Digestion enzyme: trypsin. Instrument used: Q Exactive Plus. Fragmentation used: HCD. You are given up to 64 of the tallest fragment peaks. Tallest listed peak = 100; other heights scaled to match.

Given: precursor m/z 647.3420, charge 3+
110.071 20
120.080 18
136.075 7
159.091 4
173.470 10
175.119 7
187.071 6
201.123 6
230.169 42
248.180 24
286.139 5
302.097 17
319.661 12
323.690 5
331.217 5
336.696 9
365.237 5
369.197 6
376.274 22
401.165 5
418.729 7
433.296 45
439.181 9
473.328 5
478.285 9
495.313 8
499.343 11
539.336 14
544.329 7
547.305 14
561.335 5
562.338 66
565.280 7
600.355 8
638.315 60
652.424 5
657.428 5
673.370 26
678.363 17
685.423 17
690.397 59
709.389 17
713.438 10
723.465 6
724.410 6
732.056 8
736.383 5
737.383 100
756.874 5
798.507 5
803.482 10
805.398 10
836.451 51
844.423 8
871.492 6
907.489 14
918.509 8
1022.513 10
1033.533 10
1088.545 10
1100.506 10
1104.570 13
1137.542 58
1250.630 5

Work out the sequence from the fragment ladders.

Neutral mass 1939.004 Da (precursor m/z 647.3420, 3+).

The y series goes from the C-terminus, and its starting value is water plus a proton (19.018):
y1 376.274: +357.256 = K(+229.16)
y2 562.338: +186.064 = E(+57.02)
y3 690.397: +128.059 = Q
y4 803.482: +113.085 = L/I
y5 918.509: +115.027 = D
y6 1033.533: +115.024 = D
y7 1104.570: +71.037 = A
From: last y ion; to: whole peptide (MH+); difference: 835.44 = an unresolved gap

b ions read from the N-terminal end; the starting point is a proton (1.007):
b1 331.217: +330.210 = T with the terminal +229.16
b2 478.285: +147.068 = F
b3 638.315: +160.030 = C(+57.02)
b4 737.383: +99.068 = V
b5 836.451: +99.068 = V
b6 907.489: +71.038 = A
b7 1022.513: +115.024 = D
b8 1137.542: +115.029 = D
b9 1250.630: +113.088 = L/I
End of the b ladder to MH+ - H2O: 671.37 = an unresolved gap

Peptide: [TMT6plex]-TFC[Carbamidomethyl]VVADDLQE[Carbamidomethyl]K[TMT6plex] | calculated mass: 1939.013 Da. These steps cannot tell L from I.

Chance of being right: 90%
Ions assigned:
  737.383 b4
  562.338 y2
  638.315 b3
  690.397 y3
  1137.542 b8
  836.451 b5
  230.169 intact tag
  673.370 y3-NH3
  376.274 y1
  120.080 immonium F
  709.389 a4
  302.097 int(ADD)
  907.489 b6
  1104.570 y7
  1033.533 y6
  1022.513 b7
  803.482 y4
  336.696 y3-H2O++
  478.285 b2
  918.509 y5
  544.329 y2-H2O
  187.071 int(AD)
  331.217 b1
  401.165 int(VADD)
  286.139 int(VAD)
  1250.630 b9